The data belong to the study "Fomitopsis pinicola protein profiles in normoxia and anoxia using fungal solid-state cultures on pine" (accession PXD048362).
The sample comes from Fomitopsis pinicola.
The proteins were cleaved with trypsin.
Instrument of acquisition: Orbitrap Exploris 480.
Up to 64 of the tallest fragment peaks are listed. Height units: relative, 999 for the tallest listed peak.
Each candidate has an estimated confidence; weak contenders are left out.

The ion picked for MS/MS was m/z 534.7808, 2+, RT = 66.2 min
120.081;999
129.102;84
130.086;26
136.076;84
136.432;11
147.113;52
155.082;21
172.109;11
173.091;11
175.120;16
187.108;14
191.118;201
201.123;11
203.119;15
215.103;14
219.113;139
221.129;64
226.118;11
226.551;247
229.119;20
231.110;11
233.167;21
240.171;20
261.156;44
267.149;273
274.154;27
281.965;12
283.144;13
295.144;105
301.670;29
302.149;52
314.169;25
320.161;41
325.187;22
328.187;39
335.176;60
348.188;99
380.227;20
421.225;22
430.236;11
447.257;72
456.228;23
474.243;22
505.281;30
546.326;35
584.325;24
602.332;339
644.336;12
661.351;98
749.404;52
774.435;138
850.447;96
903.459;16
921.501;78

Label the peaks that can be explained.
y1 147.113
y3 335.176
y5 505.281
y6 602.332
y6²⁺ 301.670
y7 749.404
y8 850.447
b2 219.113
b3 320.161
y1-H2O 129.102
y1-NH3 130.086
b3-H2O 302.149
a2 191.118
internal PG 155.082
internal AT 173.091
internal PGIG 325.187
internal PGIGM 456.228
imm(F) 120.081

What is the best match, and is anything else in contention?
FATFPGIGMK
Certainty: secure, 99%
Apparently also in the isolation window: FFIDVVSNK (2+), giving y2 261.156, b2 295.144, y3 348.188, y4 447.257, y5 546.326, y6 661.351, y7 774.435, y8 921.501